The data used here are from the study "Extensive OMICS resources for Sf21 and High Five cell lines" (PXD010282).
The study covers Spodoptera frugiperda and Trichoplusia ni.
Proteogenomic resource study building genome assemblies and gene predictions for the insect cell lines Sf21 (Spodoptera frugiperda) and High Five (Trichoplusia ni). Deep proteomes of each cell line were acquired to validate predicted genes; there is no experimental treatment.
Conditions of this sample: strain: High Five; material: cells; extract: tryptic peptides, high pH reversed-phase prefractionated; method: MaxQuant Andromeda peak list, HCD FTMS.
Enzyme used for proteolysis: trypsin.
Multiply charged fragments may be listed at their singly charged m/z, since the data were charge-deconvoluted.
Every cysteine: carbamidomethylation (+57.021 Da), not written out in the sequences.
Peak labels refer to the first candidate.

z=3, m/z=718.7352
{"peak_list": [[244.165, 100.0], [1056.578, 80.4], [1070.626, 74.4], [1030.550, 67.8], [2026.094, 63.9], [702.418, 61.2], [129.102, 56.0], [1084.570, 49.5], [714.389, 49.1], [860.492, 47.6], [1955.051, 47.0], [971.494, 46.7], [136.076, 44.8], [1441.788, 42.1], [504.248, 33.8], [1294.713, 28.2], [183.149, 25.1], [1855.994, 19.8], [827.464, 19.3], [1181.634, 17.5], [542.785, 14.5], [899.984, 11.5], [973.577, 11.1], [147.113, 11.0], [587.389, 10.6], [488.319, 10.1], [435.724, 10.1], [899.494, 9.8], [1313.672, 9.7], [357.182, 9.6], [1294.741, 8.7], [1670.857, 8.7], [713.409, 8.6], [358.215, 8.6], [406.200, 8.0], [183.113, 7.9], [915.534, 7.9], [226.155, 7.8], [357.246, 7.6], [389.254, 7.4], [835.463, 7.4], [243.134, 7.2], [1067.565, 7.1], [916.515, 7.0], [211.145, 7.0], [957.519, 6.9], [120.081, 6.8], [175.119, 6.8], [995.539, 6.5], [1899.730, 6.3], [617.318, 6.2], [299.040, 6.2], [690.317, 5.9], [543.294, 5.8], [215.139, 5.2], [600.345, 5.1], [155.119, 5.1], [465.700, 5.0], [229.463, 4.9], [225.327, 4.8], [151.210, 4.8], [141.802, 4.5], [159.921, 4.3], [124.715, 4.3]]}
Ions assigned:
| m/z | ion |
|---|---|
| 147.113 | y1 +K |
| 244.165 | y2 +P |
| 357.246 | y3 +I |
| 600.345 | y5 +QD |
| 713.409 | y6 +L |
| 860.492 | y7 +F |
| 973.577 | y8 +I |
| 1070.626 | y9 +P |
| 835.463 | y15^2+ |
| 1855.994 | y17 +AD |
| 1955.051 | y18 +V |
| 2026.094 | y19 +A |
| 435.724 | b9^2+ |
| 971.494 | b10 +T |
| 1084.570 | b11 +I |
| 542.785 | b11^2+ |
| 1181.634 | b12 +P |
| 1294.713 | b13 +I |
| 1441.788 | b14 +F |
| 899.494 | b17^2+ +LQD |
| 129.102 | y1-H2O |
| 226.155 | y2-H2O |
| 183.113 | b2-NH3 |
| 1067.565 | b11-NH3 |
| 995.539 | b19-H2O^2+ |
| 1056.578 | a11 |
| 183.149 | int IP-CO |
| 211.145 | int IP |
| 215.139 | int TI |
| 358.215 | int PIF |
| 504.248 | int FLQD |
| 120.081 | imm F |
Top hit: KAVADGRGDTIPIFLQDIPK
Est. probability: 0.99
Alternative assignments: n/a
Molecular formula: C97H160N26O29
Mass error: -0.3 ppm
Matched intensity: 67%
Bond coverage: 14 of 19
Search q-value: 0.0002
Precursor neutral mass: 2153.184 Da